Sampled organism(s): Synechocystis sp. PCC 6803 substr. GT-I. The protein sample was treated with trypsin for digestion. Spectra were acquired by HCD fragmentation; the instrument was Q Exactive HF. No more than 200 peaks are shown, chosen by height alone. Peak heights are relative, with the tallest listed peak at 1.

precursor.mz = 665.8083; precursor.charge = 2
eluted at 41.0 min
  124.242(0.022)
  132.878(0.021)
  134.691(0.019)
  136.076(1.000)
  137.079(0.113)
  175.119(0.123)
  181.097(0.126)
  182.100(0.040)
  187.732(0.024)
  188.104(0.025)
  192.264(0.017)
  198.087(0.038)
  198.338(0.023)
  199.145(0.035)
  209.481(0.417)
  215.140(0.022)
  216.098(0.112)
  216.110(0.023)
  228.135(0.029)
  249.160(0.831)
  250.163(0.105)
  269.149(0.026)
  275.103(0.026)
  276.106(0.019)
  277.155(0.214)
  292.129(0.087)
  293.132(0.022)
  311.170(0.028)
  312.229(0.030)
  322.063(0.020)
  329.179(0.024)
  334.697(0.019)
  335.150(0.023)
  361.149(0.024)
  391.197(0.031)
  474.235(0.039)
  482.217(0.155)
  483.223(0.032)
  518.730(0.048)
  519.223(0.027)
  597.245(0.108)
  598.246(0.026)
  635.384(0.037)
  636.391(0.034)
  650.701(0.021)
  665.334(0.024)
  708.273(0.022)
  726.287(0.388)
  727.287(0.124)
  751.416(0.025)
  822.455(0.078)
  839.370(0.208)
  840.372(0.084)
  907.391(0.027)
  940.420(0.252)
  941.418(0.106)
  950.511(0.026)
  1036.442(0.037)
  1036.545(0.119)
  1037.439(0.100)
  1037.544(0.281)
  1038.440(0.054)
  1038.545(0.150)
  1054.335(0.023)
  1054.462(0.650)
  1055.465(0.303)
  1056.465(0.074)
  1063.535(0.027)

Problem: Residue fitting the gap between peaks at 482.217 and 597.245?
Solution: The gap is 115.028, which matches aspartate (D), residue mass 115.027.

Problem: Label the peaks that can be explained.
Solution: 175.119 = y1, 335.150 = y2, 482.217 = y3, 597.245 = y4, 726.287 = y5, 839.370 = y6, 940.420 = y7, 1054.462 = y8, 277.155 = b2, 391.197 = b3, 708.273 = y5-H2O, 1036.442 = y8-H2O, 1037.439 = y8-NH3, 518.730 = y8-H2O^2, 519.223 = y8-NH3^2, 474.235 = b4-H2O, 249.160 = a2, 188.104 = internal NT-CO, 198.087 = internal NT-H2O, 215.140 = internal TI, 216.098 = internal NT, 228.135 = internal IN, 311.170 = internal INT-H2O, 329.179 = internal INT, 136.076 = imm(Y), 137.079 = imm(Y) iso1, 250.163 = a2 iso1, 483.223 = y3 iso1, 598.246 = y4 iso1, 727.287 = y5 iso1, 840.372 = y6 iso1, 941.418 = y7 iso1, 1038.440 = y8-NH3 iso1, 1055.465 = y8 iso1, 1056.465 = y8 iso2

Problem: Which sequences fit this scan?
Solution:
* YINTIEDFC[+57.0215]R | 99%

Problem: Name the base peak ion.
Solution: m/z 136.076: imm(Y), the immonium ion of tyrosine.